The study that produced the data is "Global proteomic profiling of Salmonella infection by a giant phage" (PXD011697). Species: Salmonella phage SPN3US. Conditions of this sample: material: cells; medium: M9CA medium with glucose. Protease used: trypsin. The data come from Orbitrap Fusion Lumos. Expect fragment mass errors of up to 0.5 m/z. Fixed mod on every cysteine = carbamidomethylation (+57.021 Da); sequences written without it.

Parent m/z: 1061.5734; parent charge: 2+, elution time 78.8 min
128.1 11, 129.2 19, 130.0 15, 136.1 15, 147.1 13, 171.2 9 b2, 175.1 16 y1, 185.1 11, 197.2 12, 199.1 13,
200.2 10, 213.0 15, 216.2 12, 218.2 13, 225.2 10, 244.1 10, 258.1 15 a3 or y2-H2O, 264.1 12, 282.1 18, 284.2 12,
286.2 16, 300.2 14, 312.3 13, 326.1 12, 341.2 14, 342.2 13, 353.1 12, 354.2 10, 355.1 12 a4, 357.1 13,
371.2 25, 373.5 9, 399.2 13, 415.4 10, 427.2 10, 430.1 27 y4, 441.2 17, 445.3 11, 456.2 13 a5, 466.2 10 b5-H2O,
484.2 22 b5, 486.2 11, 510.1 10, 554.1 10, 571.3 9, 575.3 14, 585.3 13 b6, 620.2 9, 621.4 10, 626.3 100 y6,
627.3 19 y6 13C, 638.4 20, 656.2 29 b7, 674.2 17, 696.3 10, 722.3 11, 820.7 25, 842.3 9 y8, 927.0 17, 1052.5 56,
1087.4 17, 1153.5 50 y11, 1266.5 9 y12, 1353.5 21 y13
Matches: {"LGDPTTALSITPITDPVPGTR": "almost certain, 99%"}
Mass error: +0.2 ppm
Intensity explained: 36%
Backbone bonds with an ion: 11 of 20
From protein: Phi92_gp140 (SPN3US_0123, G5DEL6)
Residues: 74-94
Protein's organism: Salmonella phage
Precursor neutral mass: 2121.132 Da
Stretches of unproven order: L1-G2, D3-T5, T11-I13, T14-D15, P16-V17, P18-T20